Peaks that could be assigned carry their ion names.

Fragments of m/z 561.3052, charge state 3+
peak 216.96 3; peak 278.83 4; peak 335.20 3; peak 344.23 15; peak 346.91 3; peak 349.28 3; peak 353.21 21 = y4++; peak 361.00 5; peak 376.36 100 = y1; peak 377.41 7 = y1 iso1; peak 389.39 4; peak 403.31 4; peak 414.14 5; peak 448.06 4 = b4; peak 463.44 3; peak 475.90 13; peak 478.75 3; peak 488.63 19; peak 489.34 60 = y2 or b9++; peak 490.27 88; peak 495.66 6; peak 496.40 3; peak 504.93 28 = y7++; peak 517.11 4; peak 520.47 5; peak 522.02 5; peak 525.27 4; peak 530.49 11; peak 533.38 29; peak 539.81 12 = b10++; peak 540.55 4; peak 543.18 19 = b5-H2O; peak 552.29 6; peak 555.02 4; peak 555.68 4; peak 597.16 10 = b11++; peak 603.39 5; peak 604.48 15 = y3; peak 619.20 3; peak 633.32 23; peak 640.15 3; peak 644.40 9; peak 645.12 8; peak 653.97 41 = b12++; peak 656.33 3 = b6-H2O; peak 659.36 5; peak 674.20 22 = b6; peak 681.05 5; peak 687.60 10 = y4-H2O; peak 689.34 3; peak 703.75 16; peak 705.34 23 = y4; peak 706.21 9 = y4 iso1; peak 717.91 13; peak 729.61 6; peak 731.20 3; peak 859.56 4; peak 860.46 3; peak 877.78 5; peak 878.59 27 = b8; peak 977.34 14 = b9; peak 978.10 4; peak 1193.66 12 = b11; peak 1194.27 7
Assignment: TEC[Carbamidomethyl]GLLGFVTDLK[TMT6plex] - 99%
Mods: carbamidomethylation on C3 and a TMT 6/10/11-plex tag on K13; Precursor mass error: -1.3 ppm; Matched intensity: 53%

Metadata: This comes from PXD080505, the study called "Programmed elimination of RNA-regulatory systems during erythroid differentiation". Species in the dataset: Homo sapiens and Mus musculus. Digested with trypsin. Peptide fragmentation: CID. Fragment tolerance: 0.5 m/z.